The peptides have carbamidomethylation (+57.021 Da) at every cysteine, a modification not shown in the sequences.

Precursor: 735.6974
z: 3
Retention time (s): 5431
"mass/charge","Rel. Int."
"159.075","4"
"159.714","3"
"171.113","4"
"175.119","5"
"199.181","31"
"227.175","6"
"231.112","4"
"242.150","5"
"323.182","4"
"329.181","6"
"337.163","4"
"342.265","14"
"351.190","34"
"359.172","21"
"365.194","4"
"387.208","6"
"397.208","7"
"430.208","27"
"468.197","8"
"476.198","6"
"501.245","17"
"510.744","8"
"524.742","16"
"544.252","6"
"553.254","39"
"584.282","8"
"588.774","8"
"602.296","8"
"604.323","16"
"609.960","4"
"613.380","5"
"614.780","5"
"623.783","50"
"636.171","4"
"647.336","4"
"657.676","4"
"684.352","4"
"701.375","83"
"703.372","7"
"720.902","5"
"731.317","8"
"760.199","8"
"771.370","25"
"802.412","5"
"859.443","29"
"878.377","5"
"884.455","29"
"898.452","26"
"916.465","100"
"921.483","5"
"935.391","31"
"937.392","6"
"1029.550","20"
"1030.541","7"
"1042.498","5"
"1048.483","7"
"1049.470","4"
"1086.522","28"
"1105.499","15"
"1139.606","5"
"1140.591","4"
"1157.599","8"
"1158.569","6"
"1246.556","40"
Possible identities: {"[Acetyl]-FGQAATMEGIGAIGGTPPAFNR": "confident, 99%"}
PTMs: acetylation on the N-terminus
Chemical formula: C97H149N27O30S
Cleavages seen: 11 of 21
Source protein: Non-POU domain-containing octamer-binding protein (NONO, Q15233)
Protein positions: 435-456
Organism: Homo sapiens
Neutral mass: 2204.070 Da
Peak annotations: 916.465 y9, 701.375 y6, 351.190 y6^2, 935.391 b9, 859.443 y8, 430.208 int(PAFN), 898.452 y9-18, 1029.550 y10, 604.323 y5, 1105.499 b11, 1157.599 y12, 731.317 b7-18, 1048.483 b10, 329.181 int(IGGT), 1139.606 y12-18, 878.377 b8, 242.150 int(IGA), 802.412 y7, 175.119 y1, 684.352 y6-17, 171.113 int(GI), 1140.591 y12-17, 159.075 int(GT)

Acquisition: Organism: Homo sapiens. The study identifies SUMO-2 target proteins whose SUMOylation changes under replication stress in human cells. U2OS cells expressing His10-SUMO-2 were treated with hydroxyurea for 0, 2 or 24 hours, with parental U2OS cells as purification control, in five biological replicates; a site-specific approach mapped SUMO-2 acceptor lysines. The sample: strain: U2OS; extract: His10-SUMO-2 conjugate purification (denaturing). Proteins were digested with trypsin. The peptide ions were fragmented by HCD.